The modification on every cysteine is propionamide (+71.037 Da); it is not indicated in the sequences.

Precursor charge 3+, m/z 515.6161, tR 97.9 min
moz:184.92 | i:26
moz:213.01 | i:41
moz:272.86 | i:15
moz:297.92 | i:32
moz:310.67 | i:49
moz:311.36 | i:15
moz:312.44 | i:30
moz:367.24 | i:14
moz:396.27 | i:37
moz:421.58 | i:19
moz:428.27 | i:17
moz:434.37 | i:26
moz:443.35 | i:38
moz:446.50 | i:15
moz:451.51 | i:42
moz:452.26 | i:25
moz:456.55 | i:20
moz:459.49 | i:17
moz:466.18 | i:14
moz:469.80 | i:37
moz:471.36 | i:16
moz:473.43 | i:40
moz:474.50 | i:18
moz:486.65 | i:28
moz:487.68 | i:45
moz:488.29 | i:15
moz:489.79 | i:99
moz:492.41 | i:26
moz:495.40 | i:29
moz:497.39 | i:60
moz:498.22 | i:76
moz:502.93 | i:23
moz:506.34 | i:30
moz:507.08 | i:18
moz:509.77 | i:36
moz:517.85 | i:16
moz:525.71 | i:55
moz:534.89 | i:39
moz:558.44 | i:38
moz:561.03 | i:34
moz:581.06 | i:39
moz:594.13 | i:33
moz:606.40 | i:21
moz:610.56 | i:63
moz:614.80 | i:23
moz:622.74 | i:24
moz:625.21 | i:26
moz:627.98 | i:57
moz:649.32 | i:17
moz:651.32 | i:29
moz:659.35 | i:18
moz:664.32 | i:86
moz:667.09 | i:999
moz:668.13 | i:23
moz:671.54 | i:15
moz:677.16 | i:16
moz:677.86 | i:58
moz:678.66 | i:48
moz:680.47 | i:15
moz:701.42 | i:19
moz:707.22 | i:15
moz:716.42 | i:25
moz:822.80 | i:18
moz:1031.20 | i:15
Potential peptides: {"LVLVDEVVEMDRK": 0.98}
Theoretical neutral mass: 1543.8280 Da; Error: -1.0 ppm; Bond coverage: 3 of 12; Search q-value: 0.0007; Protein match: Serine--tRNA ligase (CPZ25_006540, A0A4P9C692); Measured neutral mass: 1543.826 Da; Order taken from the database: L3-V8, E9-K13
Assignments:
  213.01 b2
  434.37 b8^2+
  489.79 b9-18^2+
  667.09 y11^2+
  716.42 y12^2+

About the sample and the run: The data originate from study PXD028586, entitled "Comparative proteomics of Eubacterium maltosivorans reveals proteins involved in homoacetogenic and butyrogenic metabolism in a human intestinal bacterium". The sample analysed here came from Eubacterium maltosivorans. Conditions of this sample: material: cells; time: late exponential phase. Protease used: trypsin. Mass spectrometer: LTQ Orbitrap. Fragmentation method: CID. MS2 resolution: low (0.5 m/z tolerance).